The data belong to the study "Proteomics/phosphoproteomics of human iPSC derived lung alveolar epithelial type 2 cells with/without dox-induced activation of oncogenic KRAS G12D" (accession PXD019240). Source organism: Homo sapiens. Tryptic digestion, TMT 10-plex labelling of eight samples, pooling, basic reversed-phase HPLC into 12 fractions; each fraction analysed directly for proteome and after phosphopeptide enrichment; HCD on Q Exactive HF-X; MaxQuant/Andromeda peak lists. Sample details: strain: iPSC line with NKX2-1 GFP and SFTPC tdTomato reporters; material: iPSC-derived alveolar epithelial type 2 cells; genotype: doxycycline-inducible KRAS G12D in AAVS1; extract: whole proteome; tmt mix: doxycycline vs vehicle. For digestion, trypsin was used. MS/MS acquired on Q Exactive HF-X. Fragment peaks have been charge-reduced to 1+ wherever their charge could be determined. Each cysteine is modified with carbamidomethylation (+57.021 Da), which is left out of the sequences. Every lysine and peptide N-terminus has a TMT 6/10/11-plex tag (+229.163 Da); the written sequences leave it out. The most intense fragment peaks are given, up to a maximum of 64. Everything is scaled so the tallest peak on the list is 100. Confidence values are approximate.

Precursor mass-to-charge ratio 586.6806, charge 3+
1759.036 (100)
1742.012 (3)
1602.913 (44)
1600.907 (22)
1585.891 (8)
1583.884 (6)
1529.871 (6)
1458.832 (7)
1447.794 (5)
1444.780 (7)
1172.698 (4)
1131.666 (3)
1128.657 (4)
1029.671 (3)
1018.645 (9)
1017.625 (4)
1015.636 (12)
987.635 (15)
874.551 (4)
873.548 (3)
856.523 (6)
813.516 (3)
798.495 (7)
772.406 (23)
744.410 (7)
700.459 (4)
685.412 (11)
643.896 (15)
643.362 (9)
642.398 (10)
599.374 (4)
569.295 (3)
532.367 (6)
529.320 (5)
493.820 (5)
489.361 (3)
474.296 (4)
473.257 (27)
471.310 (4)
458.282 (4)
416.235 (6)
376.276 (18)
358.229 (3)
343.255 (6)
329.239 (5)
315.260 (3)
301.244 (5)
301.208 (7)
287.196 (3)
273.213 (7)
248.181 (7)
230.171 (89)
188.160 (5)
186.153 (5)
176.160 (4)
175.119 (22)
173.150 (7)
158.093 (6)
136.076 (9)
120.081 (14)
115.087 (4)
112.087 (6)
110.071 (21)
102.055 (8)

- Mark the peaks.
  175.119 [y1+ +R], 873.548 [y6+], 493.820 [y7++ +I], 1172.698 [y9+ +GE], 301.208 [b1+ +A], 358.229 [b2+ +G], 473.257 [b3+ +D], 643.362 [b5+ +LG], 772.406 [b6+ +E], 158.093 [y1-NH3+], 856.523 [y6-NH3+], 273.213 [a1+], 744.410 [a6+], 102.055 [immonium E], 112.087 [immonium R-NH3], 230.171 [intact tag]

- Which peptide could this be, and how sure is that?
  AGDLGEIGLNKGR
Est. probability: 99%
Competing matches: nothing close

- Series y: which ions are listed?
  y1, y6, y7 and y9.

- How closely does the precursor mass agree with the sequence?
  -0.1 ppm, based on a calculated m/z of 586.6807.

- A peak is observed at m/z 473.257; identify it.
  Identity of m/z 473.257: b3+ - the first 3 residues (AGD), charge 1+.

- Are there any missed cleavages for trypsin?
  n = 1; after K11.